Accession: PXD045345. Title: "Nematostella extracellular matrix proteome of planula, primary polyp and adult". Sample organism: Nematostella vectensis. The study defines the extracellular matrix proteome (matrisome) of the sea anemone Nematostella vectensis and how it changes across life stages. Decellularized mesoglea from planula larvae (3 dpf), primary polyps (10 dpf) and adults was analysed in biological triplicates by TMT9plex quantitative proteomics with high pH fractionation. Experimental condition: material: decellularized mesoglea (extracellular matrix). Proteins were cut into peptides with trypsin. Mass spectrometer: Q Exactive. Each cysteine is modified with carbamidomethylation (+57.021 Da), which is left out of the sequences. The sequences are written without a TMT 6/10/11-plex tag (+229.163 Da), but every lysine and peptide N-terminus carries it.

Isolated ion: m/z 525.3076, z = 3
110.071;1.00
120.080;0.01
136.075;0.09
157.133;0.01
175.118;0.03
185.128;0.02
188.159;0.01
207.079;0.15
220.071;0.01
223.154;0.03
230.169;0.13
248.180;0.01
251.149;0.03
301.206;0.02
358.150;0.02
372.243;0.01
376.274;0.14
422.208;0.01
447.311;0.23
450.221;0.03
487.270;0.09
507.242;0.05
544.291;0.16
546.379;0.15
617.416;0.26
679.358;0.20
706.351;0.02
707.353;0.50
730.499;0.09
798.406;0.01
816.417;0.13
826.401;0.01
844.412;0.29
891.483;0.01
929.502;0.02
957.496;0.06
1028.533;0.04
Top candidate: AADGYHLAVAK
Match confidence: 99%
Modifications: only the fixed ones
Molecular formula: C66[13C]8H118N16[15N]2O19
Calculated mass: 1572.9030 Da
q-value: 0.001
Neutral mass: 1572.901 Da
Residues whose order the peaks leave open: none
Assignments: 110.071 imm. H, 707.353 b5, 844.412 b6, 617.416 y4, 447.311 y2, 679.358 a5, 544.291 b4, 546.379 y3, 376.274 y1, 230.169 cleaved tag, 816.417 a6, 487.270 b3, 136.075 imm. Y, 730.499 y5, 957.496 b7, 1028.533 b8, 251.149 int. HL, 223.154 int. HL-28, 301.206 b1, 358.150 int. GYH, 185.128 int. LA, 929.502 a7, 372.243 b2, 826.401 b6-18, 157.133 int. LA-28